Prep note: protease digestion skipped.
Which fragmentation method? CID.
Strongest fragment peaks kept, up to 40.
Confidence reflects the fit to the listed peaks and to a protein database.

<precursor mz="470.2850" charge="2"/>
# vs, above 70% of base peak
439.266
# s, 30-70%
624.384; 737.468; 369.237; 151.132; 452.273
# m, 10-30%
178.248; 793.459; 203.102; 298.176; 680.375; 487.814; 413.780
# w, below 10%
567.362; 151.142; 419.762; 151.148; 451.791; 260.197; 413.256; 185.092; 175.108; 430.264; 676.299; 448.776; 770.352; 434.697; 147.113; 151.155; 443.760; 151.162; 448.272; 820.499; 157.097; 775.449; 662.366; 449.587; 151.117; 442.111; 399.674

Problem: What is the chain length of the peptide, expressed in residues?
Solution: 9 residues in total.

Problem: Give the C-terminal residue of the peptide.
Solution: K, lysine.

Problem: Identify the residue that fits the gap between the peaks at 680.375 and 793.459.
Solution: Delta = 113.084; match: leucine or isoleucine (L/I) (residue mass 113.084).

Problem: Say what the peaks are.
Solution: 147.113 = y1 +K | 260.197 = y2 +L | 567.362 = y5 +HAV | 624.384 = y6 +G | 737.468 = y7 +L | 369.237 = y7^2 | 419.762 = y8^2 +T | 203.102 = b2 +TT | 680.375 = b7 | 793.459 = b8 +L | 820.499 = y8-18 | 185.092 = b2-18 | 298.176 = b3-18 | 662.366 = b7-18 | 775.449 = b8-18 | 175.108 = a2

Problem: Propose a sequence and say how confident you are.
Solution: TTLGHAVLK
Match confidence: confident

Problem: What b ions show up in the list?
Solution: b2, b7 and b8.

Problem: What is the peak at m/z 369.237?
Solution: What appears at m/z 369.237 is y7^2, namely the last 7 residues (LGHAVLK), charge 2+.

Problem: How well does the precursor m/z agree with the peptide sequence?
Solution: m/z (calc) = 470.2847; error = +0.6 ppm.